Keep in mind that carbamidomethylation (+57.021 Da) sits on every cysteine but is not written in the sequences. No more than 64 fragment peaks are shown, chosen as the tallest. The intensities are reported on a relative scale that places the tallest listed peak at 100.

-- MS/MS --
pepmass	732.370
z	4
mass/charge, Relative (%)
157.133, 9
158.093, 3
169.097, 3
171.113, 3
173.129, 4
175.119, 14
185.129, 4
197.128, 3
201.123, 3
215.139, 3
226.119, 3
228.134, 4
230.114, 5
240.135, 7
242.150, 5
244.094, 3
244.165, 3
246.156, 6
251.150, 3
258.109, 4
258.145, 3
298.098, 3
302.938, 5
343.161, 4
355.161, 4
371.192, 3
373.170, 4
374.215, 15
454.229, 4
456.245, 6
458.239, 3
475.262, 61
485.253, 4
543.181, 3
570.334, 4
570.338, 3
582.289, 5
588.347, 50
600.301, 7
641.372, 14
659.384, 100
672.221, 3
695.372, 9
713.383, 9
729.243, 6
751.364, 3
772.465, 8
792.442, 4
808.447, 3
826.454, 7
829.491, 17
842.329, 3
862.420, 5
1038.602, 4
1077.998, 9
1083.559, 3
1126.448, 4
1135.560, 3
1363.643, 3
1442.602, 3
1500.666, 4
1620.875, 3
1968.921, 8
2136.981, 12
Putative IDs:
  EKDVQLLQEMVIHCMNEGIALTQAR: 99%
Mods: only the fixed ones
Chemical formula: C123H208N36O40S3
Matched intensity: 87%
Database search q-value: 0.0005
Source protein: Serine palmitoyltransferase 1 (SPTLC1, O54695)
Taxon: Cricetulus griseus
Precursor neutral mass: 2925.451 Da
Annotated peaks: y6+ 659.38, y4+ 475.26, y5+ 588.35, y8+ 829.49, y3+ 374.22, y6-H2O+ 641.37, y1+ 175.12, b18-H2O+ 2136.98, b18++ 1078.00, internal-IA-CO 157.13, b6-H2O+ 695.37, b6+ 713.38, b16+ 1968.92, y7+ 772.47, b5+ 600.30, b2-H2O+ 240.14, b7+ 826.45, y2+ 246.16, internal-DVQL 456.25, b14++ 862.42, b5-H2O+ 582.29, internal-QL 242.15, internal-TQ 230.11, internal-IA 185.13, internal-VQ 228.13, b3-H2O+ 355.16, internal-DVQ 343.16, b3+ 373.17, y5-H2O+ 570.33, b4-H2O+ 454.23, internal-QE 258.11, internal-HC 298.10, internal-HCMN 543.18, b7-H2O+ 808.45, internal-LT 215.14, internal-IH 251.15, b2+ 258.15, y1-NH3+ 158.09, internal-LQE 371.19, internal-GI 171.11, b9+ 1083.56, y12+ 1363.64, internal-NE 244.09, internal-LT-H2O 197.13, y4-NH3+ 458.24

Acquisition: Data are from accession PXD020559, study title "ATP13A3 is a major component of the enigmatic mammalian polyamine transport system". Species sampled: Cricetulus griseus. Proteolysis was carried out with trypsin. Data were collected on Q Exactive HF. Peaks come from MaxQuant's processed lists, in which most multiply charged fragments are given as 1+.